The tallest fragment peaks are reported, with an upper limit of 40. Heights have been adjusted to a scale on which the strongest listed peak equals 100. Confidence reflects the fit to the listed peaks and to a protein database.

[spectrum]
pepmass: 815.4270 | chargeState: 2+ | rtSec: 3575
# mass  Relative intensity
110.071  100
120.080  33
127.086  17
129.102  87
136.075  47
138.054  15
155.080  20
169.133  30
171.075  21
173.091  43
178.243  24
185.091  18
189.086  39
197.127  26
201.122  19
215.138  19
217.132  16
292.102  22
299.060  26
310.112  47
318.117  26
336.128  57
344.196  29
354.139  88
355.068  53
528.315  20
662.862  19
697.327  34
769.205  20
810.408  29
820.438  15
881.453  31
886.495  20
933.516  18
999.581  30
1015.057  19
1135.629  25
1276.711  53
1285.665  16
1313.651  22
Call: DTHPFVIAKTELSTA
Probability: 90%
Modifications: none
Formula: C73H116N18O24
Share of listed intensity explained: 47%
Backbone bonds with an ion: 4 of 14
Protein match: Versican core protein (VCAN, P13611)
Location: 1450-1464
Precursor neutral mass: 1628.839 Da
Stretches of unproven order: D1-H3, P4-V6, K9-A15
Peak labels: 110.07 -> imm H, 120.08 -> imm F, 173.09 -> y2-18, 189.09 -> a2, 201.12 -> internal LS, 336.13 -> b3-18, 344.20 -> internal PFV, 354.14 -> b3, 528.32 -> internal PFVIA, 697.33 -> b6, 810.41 -> b7, 820.44 -> y8, 881.45 -> b8, 933.52 -> y9, 1276.71 -> y12

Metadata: This one is from Homo sapiens. Conditions of this sample: material: tumor tissue; clinical group: clear cell renal cell carcinoma; extract: HLA class II peptides (Tü39 and L243 immunoprecipitation). The peptides were not produced by a protease digestion step. MS2 spectra: HCD, acquired on LTQ Orbitrap.